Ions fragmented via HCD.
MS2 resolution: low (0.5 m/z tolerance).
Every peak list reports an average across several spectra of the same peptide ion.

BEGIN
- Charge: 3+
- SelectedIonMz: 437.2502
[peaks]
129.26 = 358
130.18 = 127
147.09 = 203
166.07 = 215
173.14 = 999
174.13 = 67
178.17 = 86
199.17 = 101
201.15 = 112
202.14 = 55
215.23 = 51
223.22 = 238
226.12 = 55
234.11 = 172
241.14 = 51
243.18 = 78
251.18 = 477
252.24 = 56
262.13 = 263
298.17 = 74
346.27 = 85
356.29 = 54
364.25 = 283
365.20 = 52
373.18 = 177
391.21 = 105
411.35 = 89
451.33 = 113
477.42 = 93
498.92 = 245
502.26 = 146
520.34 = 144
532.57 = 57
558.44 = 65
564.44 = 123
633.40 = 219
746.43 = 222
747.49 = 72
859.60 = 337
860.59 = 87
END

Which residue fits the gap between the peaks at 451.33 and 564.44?
The match is leucine or isoleucine (L/I): gap 113.11, residue mass 113.08.

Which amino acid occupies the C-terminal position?
Residue: lysine (K).

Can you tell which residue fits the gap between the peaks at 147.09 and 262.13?
With a residue mass of 115.03, aspartate (D) matches the gap of 115.04.

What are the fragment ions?
147.09: y1, 262.13: y2, 391.21: y3, 520.34: y4, 633.40: y5, 746.43: y6, 859.60: y7, 498.92: y8^2, 201.15: b2, 451.33: b4, 226.12: b4^2, 564.44: b5, 129.26: y1-H2O, 373.18: y3-H2O, 502.26: y4-H2O, 173.14: a2, 747.49: y6 13C, 860.59: y7 13C

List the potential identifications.
SIIHLLLEEDK (confidence 0.99)